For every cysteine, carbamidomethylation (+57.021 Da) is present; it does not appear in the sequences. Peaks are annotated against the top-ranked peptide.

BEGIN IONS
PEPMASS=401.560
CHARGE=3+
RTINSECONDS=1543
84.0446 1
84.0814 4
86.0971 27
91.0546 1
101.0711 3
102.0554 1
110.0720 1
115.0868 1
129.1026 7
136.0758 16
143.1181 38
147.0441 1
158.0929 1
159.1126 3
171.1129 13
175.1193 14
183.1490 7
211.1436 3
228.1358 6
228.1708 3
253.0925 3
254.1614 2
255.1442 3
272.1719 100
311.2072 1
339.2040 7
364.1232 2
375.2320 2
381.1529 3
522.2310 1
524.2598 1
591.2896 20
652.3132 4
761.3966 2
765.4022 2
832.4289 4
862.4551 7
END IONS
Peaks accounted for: 175.1193: y1; 272.1719: y2; 524.2598: y4; 652.3132: y5; 765.4022: y6; 862.4551: y7; 171.1129: b2; 228.1358: b3; 158.0929: y1-NH3; 254.1614: y2-H2O; 255.1442: y2-NH3; 143.1181: a2; 183.1490: LP-CO internal; 211.1436: LP internal; 253.0925: HD internal; 339.2040: PLQ internal; 381.1529: QHD internal; 591.2896: PLQHD internal; 84.0446: Q-NH3 immonium; 86.0971: L/I immonium; 101.0711: Q immonium; 110.0720: H immonium
Putative peptide: VAGLPLQHDPR
Est. probability: 0.99
Alternative assignments: nothing close
Elemental formula: C53H87N17O15
Matched intensity: 84%
Backbone bonds with an ion: 8 of 10
Residues the ladder does not order: V1-A2, H8-D9

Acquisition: The specimen is from Microbacterium sp. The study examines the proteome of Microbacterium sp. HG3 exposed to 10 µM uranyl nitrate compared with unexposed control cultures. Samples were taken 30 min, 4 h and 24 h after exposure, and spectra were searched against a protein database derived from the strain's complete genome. Sample conditions: strain: HG3. The protease here was trypsin. Acquisition was done on Q Exactive HF.